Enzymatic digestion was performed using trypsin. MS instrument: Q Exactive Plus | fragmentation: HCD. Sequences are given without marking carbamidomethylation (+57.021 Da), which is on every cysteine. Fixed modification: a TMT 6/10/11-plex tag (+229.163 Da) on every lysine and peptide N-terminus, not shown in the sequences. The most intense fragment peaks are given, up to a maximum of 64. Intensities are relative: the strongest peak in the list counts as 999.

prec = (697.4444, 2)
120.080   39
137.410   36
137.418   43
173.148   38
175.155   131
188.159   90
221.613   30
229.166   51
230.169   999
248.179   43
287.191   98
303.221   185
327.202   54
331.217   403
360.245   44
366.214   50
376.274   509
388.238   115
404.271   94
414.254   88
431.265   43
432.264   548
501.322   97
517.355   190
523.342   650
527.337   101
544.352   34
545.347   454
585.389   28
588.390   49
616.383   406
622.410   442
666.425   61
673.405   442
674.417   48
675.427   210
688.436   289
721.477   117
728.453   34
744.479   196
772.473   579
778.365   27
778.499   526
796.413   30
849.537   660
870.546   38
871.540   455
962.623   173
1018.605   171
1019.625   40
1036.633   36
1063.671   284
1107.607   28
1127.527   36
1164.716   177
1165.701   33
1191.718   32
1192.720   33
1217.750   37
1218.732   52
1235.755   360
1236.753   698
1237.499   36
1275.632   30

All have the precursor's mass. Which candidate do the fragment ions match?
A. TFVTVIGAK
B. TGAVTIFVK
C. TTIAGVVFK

Candidate C, TTIAGVVFK. A count of matched b and y ions gives 4 for A, 7 for B and 16 for C.

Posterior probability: 99%
Ions assigned: y1 (376.27); y2 (523.34); y3 (622.41); y4 (721.48); y5 (778.50); y6 (849.54); y7 (962.62); y8 (1063.67); b1 (331.22); b2 (432.26); b3 (545.35); b4 (616.38); b5 (673.41); b6 (772.47); b7 (871.54); b8 (1018.61); b2-H2O (414.25); b3-H2O (527.34); a1 (303.22); a2 (404.27); a3 (517.36); a4 (588.39); a6 (744.48); parent-H2O^2+ (688.44); int(AGVV) (327.20); F immonium (120.08); tag ion (230.17)